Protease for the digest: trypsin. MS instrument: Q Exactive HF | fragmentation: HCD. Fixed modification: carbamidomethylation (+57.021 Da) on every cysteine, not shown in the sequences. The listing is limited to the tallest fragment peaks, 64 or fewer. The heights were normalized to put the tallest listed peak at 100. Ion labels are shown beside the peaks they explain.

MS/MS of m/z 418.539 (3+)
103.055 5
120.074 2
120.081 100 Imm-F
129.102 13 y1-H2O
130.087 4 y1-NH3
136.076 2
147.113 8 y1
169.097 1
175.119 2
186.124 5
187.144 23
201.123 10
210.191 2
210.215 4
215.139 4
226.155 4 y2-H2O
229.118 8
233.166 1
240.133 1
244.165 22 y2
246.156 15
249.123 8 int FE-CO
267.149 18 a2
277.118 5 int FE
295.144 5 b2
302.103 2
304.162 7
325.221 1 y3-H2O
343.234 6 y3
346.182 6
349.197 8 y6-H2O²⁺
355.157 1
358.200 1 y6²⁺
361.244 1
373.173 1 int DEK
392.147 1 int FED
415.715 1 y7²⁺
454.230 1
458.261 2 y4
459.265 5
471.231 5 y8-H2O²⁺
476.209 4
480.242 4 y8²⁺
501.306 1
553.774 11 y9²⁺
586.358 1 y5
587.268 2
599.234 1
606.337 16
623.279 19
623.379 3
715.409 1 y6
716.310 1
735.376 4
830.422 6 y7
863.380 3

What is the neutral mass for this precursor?
Result 1252.595 Da; calc: (m/z − 1.00728) × 3.

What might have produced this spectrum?
1. FFEDEKDVPK (99%)

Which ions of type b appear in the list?
b2.

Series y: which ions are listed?
y1, y2, y3, y4, y5, y6, y7, y8 and y9.

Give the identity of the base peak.
The ion Imm-F accounts for m/z 120.081: the immonium ion of phenylalanine.

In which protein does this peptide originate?
Glucosamine-6-phosphate deaminase (nagB, A0A3S6QMI4, Liquorilactobacillus hordei), residues 160 to 169.